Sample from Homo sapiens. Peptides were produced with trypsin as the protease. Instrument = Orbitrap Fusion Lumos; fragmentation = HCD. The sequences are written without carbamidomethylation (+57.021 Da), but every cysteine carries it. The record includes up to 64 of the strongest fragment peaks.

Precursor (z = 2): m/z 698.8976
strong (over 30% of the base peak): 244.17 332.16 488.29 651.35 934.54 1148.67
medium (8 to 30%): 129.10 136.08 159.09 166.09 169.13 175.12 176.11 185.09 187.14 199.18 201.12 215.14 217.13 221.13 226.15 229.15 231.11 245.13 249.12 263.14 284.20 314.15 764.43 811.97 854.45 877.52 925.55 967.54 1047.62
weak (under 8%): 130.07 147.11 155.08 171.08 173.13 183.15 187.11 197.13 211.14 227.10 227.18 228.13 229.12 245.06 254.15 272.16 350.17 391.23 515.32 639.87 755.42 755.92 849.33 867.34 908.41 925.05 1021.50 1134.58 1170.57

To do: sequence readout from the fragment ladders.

The precursor at m/z 698.8976 with charge 2+ has a neutral mass of 1395.781 Da.

Here is the y series, read from the C-terminus and starting from water plus a proton (19.018):
y1 147.11: +128.09 = K
y2 244.17: +97.06 = P
y3 391.23: +147.06 = F
y4 488.29: +97.06 = P
y5 651.35: +163.06 = Y
y6 764.43: +113.08 = L/I
y7 877.52: +113.09 = L/I
y8 934.54: +57.02 = G
y9 1047.62: +113.08 = L/I
y10 1148.67: +101.05 = T
The last y ion falls 248.12 short of MH+, which corresponds to maybe F + T; order not shown

b ladder, read from the N-terminal end, beginning with a proton (1.007):
b2 249.12: +248.11 = maybe F + T; order not shown
b3 350.17: +101.05 = T

Result: [248.11]TLGLLYPFPK, incomplete where a mass is shown. Each L may be isoleucine.

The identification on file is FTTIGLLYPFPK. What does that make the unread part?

FT weighs 248.116, for the gap of 248.11.
Its calculated mass is 1395.780 Da, and the precursor gives 1395.781.

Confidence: confident
What each peak is: 129.10 is y1-H2O | 136.08 is imm(Y) | 147.11 is y1 | 187.14 is internal-TI-CO | 197.13 is internal-TI-H2O | 199.18 is internal-LL-CO | 215.14 is internal-TI | 217.13 is internal-PF-CO | 221.13 is a2 | 226.15 is y2-H2O | 227.18 is internal-LL | 231.11 is b2-H2O | 244.17 is y2 | 245.13 is internal-PF | 249.12 is b2 | 254.15 is internal-TIG-H2O | 272.16 is internal-TIG | 284.20 is internal-IGL | 332.16 is b3-H2O | 350.17 is b3 | 391.23 is y3 | 488.29 is y4 | 651.35 is y5 | 764.43 is y6 | 877.52 is y7 | 934.54 is y8 | 1047.62 is y9 | 1148.67 is y10